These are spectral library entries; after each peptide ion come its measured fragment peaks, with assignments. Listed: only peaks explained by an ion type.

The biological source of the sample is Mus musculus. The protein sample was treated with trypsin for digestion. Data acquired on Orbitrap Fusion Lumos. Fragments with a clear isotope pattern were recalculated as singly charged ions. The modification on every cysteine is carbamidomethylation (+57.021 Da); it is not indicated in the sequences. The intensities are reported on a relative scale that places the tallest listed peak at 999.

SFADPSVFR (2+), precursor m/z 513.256
120.081 <100> "Imm-F", 175.119 <163> "y1", 207.113 <705> "a2", 235.108 <187> "b2", 303.175 <66> "y5^2"
508.287 <44> "y4", 588.317 <45> "y5-17", 605.341 <999> "y5", 720.370 <96> "y6", 791.404 <254> "y7"
Reliability: near certain, 99%